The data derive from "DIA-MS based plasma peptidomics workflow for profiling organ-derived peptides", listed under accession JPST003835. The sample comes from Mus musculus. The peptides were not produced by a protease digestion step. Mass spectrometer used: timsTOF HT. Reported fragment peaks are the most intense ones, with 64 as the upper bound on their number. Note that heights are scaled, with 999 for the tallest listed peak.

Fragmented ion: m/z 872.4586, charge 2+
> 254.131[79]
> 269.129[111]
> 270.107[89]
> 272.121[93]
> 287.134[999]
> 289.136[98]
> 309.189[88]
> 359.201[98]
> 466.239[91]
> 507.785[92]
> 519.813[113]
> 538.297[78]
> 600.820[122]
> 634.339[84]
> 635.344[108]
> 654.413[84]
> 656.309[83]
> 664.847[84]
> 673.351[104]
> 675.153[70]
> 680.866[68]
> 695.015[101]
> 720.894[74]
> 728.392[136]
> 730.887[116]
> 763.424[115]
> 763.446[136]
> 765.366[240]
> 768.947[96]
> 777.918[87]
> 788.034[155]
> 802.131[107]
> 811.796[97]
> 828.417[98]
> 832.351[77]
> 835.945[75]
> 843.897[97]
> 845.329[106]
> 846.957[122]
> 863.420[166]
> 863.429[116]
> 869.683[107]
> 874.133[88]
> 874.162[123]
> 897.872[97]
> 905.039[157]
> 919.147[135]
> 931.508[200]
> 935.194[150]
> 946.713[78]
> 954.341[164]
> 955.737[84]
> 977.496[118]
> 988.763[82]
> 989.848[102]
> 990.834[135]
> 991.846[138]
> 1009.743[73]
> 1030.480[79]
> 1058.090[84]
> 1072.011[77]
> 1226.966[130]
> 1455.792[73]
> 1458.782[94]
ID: RPPDPAPTPLGTSGLPNG
Estimated confidence: 90%
Elemental formula: C76H122N22O25; Monoisotopic mass: 1742.8951 Da; Backbone bonds with an ion: 4 of 17; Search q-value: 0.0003; Protein: Transcription factor p65 (Rela, Q04207); Organism: Mus musculus
Peak labels:
m/z 287.13: y3 +PNG
m/z 466.24: b4
m/z 600.82: b12++
m/z 777.92: b16++
m/z 270.11: y3-NH3